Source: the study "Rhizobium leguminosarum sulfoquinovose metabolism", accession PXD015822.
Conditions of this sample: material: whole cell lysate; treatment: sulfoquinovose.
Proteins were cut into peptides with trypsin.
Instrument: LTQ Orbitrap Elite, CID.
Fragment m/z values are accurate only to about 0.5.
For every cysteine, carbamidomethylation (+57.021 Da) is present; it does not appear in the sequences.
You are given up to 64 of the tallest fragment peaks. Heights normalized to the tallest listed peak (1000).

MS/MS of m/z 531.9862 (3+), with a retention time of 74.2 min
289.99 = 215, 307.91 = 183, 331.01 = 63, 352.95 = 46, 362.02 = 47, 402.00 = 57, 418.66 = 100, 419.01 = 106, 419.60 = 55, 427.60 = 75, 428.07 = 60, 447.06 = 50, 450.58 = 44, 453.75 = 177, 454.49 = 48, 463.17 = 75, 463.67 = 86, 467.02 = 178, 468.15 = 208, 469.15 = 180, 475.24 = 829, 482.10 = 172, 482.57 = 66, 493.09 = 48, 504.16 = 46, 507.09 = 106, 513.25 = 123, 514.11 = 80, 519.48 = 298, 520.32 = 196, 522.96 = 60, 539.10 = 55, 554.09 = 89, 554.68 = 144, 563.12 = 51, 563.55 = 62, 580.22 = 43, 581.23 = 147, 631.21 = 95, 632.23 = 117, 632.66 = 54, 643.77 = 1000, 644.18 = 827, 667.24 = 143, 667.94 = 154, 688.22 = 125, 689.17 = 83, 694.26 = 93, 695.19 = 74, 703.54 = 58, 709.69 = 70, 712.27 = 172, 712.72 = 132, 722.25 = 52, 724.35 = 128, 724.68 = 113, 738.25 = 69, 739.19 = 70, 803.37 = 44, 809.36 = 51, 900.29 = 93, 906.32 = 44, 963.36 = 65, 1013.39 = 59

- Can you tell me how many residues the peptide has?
  15 amino acid residues.

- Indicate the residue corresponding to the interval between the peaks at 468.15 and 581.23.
  The spacing comes out at 113.08. That corresponds to leucine or isoleucine (L/I), residue mass 113.08.

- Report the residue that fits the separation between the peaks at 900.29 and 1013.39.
  A gap of 113.10 fits leucine or isoleucine (L/I), residue mass 113.08.

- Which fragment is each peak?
    289.99 b3-18
  307.91 b3
  331.01 y3
  450.58 b9^2
  453.75 y8^2
  468.15 y4
  475.24 y13^3
  482.10 y9^2
  507.09 b10^2 or y14-18^3
  554.68 b11-18^2
  581.23 y5
  631.21 b6
  632.23 b12^2
  643.77 y12^2
  667.94 b13^2
  688.22 b7
  694.26 y6
  712.27 y13^2
  724.35 b14^2
  809.36 y7
  900.29 b9
  906.32 y8
  963.36 y9
  1013.39 b10

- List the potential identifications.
  GIHPLLGPDLLHALK
Probability correct: 0.99

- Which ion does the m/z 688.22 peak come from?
  m/z 688.22, ion b7, the first 7 residues (GIHPLLG), charge 1+.

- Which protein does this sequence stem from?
  Ribose ABC transporter (A4A59_36035, A0A154IS99, Rhizobium leguminosarum), residues 4 to 18; number of other genes with the same peptide: 17.

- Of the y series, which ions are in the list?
  y3, y4, y5, y6, y7, y8, y9, y12 and y13.